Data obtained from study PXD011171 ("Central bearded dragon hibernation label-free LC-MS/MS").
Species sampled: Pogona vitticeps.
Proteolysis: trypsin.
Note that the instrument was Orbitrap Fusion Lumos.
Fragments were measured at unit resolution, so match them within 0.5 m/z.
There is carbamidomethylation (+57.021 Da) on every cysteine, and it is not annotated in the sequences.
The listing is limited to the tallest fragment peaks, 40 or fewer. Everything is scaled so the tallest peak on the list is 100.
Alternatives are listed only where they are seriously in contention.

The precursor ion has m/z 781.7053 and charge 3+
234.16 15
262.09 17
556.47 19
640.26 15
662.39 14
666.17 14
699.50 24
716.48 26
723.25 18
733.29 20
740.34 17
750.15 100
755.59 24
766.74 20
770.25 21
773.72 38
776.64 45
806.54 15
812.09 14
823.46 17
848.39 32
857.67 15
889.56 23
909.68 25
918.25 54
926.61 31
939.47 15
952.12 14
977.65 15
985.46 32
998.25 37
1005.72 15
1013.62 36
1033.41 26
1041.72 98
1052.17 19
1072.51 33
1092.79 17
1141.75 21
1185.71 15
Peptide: CTSCGNVTANHKSPICPALAGK
Match confidence: 90%
Could also be: none in contention
Chemical formula: C95H159N31O32S3
Calculated mass: 2342.0930 Da
Share of listed intensity explained: 42%
Cleavages seen: 11 of 21
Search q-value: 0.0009
Organism: Pogona vitticeps
Order not fixed by the main ion series: C1-T2, N6-N10, P14-I15, P17-G21
Peak labels: a2 (234.16), b2 (262.09), y6 (556.47), y12^2 (640.26), b12^2 (666.17), y7-NH3 (699.50), y7 (716.48), b21^3 (733.29), y17^2 (889.56), y18^2 (918.25), y9 (926.61), y19^2 (998.25), y10 (1013.62), y20^2 (1041.72), y11 (1141.75)